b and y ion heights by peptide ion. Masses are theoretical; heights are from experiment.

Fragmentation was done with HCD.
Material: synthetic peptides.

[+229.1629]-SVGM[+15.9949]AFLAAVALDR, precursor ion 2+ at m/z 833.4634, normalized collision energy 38
175.12	100	y1
290.15	6	y2
317.20	57	b1
403.23	6	y3
416.27	29	b2
473.29	18	b3
474.27	12	y4
573.34	9	y5
620.33	5	b4
644.37	8	y6
691.36	8	b5
715.41	11	y7
828.49	10	y8
838.43	9	b6
951.52	4	b7
975.56	12	y9
1022.55	4	b8
1046.60	17	y10
1093.59	4	b9
1192.66	2	b10
1193.63	1	y11
1250.66	2	y12
1349.72	1	y13
1491.81	1	b13

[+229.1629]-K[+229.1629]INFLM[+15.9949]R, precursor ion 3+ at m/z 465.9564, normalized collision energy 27
175.12	62	y1
294.22	39	b1(2+)
350.76	21	b2(2+)
407.78	36	b3(2+)
481.32	70	b4(2+)
537.86	100	b5(2+)
611.38	48	b6(2+)
696.35	6	y5
809.43	6	y6

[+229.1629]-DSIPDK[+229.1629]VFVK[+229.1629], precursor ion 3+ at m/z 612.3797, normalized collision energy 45
345.20	55	b1
376.28	48	y1
432.23	100	b2
475.34	25	y2
539.87	19	y5(2+)
545.31	45	b3
557.83	13	b6(2+)
597.39	1	y6(2+)
607.36	8	b7(2+)
622.41	36	y3
642.37	2	b4
645.91	15	y7(2+)
680.90	4	b8(2+)
721.48	13	y4
730.43	2	b9(2+)
745.97	2	y9(2+)
757.39	32	b5
1078.74	1	y5
1114.65	1	b6
1290.82	2	y7

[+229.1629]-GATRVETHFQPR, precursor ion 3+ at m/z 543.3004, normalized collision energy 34
120.08	10	immonium F
175.12	23	y1
272.17	22	y2
287.19	3	b1
308.19	34	b4(2+)
342.68	10	y5(2+)
358.23	6	b2
393.21	14	y6(2+)
400.23	13	y3
422.25	45	b6(2+)
459.28	8	b3
472.77	10	b7(2+)
507.26	3	y8(2+)
541.30	63	b8(2+)
547.30	39	y4
614.84	48	b9(2+)
671.35	4	y11(2+)
678.86	100	b10(2+)
684.36	25	y5
727.39	19	b11(2+)
785.41	32	y6
914.45	5	y7
1013.52	8	y8

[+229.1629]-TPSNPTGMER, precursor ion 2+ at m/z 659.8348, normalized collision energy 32
175.12	28	y1
304.16	2	y2
331.22	70	b1
492.22	3	y4
494.73	3	y9(2+)
515.30	2	b3
629.35	23	b4
690.32	11	y6
804.37	3	y7
827.45	7	b6
884.47	9	b7
891.40	4	y8
988.45	100	y9
1015.51	6	b8
1144.55	17	b9

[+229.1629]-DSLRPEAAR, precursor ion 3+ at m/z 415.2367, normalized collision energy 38
175.12	60	y1
246.16	5	y2
272.15	14	y5(2+)
317.19	30	y3
345.20	30	b1
350.20	4	y6(2+)
351.21	25	b4(2+)
399.74	2	b5(2+)
406.74	3	y7(2+)
432.23	60	b2
446.24	19	y4
450.26	76	y8(2+)
464.26	40	b6(2+)
499.78	20	b7(2+)
535.30	15	b8(2+)
543.29	100	y5
545.31	37	b3

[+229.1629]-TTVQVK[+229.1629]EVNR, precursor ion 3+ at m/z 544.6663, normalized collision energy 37
175.12	86	y1
289.16	10	y2
331.22	19	b1
388.23	38	y3
432.27	33	b2
487.30	19	y6(2+)
517.27	10	y4
531.33	43	b3
551.33	19	y7(2+)
558.36	52	b6(2+)
600.87	24	y8(2+)
622.88	100	b7(2+)
651.39	43	y9(2+)
659.39	43	b4
672.42	38	b8(2+)
729.44	90	b9(2+)
758.46	14	b5
973.60	10	y6
1101.66	19	y7

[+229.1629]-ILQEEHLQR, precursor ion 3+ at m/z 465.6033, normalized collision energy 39
175.12	47	y1
277.16	42	y4(2+)
303.18	45	y2
341.69	3	y5(2+)
343.25	100	b1
406.21	1	y6(2+)
416.26	95	y3
456.34	94	b2
490.27	12	b6(2+)
526.78	3	y8(2+)
546.82	2	b7(2+)
553.32	62	y4
584.40	55	b3
682.36	22	y5
713.44	39	b4
811.41	16	y6
842.48	28	b5
939.46	6	y7
1052.55	4	y8

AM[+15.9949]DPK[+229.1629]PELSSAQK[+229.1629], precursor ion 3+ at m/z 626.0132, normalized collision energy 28
219.08	25	b2
334.11	38	b3
376.28	50	y1
394.71	25	b5(2+)
504.33	75	y2
507.76	25	b7(2+)
544.81	62	y8(2+)
564.30	62	b8(2+)
575.37	50	y3
607.82	38	b9(2+)
651.33	12	b10(2+)
662.40	62	y4
686.85	12	b11(2+)
749.44	75	y5
771.97	100	y10(2+)
788.42	38	b5
829.48	50	y11(2+)
862.52	12	y6
1088.61	25	y8

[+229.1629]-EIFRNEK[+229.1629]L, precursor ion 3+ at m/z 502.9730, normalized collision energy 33
132.10	18	y1
388.24	31	b4(2+)
445.26	47	b5(2+)
489.36	100	y2
509.78	87	b6(2+)
618.40	54	y3
619.37	16	b3
688.41	11	b7(2+)
732.45	66	y4
775.47	8	b4
889.51	8	b5

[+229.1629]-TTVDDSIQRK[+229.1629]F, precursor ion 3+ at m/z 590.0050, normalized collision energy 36
166.09	9	y1
331.22	10	b1
404.26	3	y4(2+)
432.27	9	b2
504.31	100	y6(2+)
523.34	20	y2
531.33	11	b3
561.83	48	y7(2+)
619.34	3	y8(2+)
623.34	6	b9(2+)
646.36	38	b4
668.87	4	y9(2+)
719.40	16	y10(2+)
761.39	69	b5
848.42	31	b6
961.50	8	b7
1007.62	3	y6
1089.56	2	b8
1237.67	3	y8
1437.79	3	y10

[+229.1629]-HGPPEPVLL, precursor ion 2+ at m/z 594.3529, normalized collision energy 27
245.19	14	y2
367.23	4	b1
374.20	13	b5(2+)
422.73	50	b6(2+)
424.25	4	b2
441.31	14	y4
472.26	100	b7(2+)
521.30	1	b3
528.81	40	b8(2+)
747.40	24	b5
943.52	10	b7